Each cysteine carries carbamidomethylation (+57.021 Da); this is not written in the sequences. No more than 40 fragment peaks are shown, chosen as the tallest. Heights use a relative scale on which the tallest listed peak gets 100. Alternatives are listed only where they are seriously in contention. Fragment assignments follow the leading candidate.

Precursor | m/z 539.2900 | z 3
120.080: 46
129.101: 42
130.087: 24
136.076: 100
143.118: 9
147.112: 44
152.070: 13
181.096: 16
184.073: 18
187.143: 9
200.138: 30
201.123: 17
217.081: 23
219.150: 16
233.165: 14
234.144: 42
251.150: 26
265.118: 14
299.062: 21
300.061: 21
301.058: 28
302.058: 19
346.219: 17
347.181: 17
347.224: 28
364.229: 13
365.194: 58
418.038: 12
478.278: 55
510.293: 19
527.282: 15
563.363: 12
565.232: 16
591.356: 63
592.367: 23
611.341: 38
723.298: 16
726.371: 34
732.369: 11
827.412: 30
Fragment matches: y1-H2O = 129.101; y1-NH3 = 130.087; imm. Y = 136.076; y1 = 147.112; a2 = 200.138; LS internal = 201.123; TD internal = 217.081; y2 = 234.144; LH internal = 251.150; TY internal = 265.118; b3-H2O = 347.181; y3 = 347.224; b3 = 365.194; b4 = 478.278; y4 = 510.293; a5 = 563.363; b5 = 591.356; y5 = 611.341; y6 = 726.371; y7 = 827.412
First choice: NLHLLPTTDTYLSK (fairly high)
Theoretical neutral mass: 1614.8617 Da
Precursor mass error: -8.4 ppm
Matched intensity: 67%
Bond coverage: 10 of 13
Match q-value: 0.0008
Protein: Transcription factor IIIB 70 kDa subunit (BRF1, P29056)
Species: Saccharomyces cerevisiae
Neutral mass: 1614.848 Da

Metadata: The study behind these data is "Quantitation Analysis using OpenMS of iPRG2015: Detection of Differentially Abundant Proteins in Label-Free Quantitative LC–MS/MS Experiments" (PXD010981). The origin of the sample is Saccharomyces cerevisiae. Sample details: strain: S288c (ATCC 204508); material: tryptic digest of whole cells with spiked-in protein digests; spike-in mixture: sample 1. Proteins were digested with trypsin. Fragmentation was carried out by HCD, with Q Exactive as the instrument.